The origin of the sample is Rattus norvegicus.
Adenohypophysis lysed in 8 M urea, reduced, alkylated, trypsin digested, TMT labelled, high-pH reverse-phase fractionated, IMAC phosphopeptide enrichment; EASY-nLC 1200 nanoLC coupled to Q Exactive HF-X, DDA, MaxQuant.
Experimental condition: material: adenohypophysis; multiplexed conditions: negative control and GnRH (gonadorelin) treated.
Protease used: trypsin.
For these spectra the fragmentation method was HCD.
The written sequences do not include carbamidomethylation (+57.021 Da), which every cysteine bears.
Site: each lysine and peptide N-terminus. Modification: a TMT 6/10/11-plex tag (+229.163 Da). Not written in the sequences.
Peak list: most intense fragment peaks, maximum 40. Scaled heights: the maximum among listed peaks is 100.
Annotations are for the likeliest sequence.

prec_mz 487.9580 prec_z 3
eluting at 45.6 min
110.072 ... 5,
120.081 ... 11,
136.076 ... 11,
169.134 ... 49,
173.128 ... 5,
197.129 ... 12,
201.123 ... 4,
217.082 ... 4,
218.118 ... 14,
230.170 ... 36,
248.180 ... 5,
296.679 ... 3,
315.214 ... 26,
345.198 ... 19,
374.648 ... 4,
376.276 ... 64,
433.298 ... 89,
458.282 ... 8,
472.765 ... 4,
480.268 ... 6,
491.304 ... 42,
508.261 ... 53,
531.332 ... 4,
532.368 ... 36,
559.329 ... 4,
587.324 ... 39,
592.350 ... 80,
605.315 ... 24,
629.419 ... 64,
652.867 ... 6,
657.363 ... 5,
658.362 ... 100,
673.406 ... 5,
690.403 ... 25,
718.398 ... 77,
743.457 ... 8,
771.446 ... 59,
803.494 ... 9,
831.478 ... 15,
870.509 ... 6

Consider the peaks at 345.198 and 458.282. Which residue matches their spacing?
Gap 113.084: leucine or isoleucine (L/I), residue mass 113.084.

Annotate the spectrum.
376.276 y1, 491.304 y2, 592.350 y3, 296.679 y3++, 345.198 b1, 458.282 b2, 587.324 b3, 658.362 b4, 771.446 b5, 870.509 b6, 673.406 y4-H2O, 173.128 VT-CO internal, 201.123 VT internal, 217.082 TD internal, 230.170 cleaved tag

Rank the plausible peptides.
1. DLEALVTDK (secure, 99%)

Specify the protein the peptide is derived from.
Phosphoglucomutase-like protein 5 (Pgm5, D3ZVR9), residues 449 to 457.

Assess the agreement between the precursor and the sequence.
The calculated value is m/z 487.9570, and the resulting error is +2.0 ppm.

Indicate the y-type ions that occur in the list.
y1, y2 and y3.

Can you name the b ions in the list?
b1, b2, b3, b4, b5 and b6.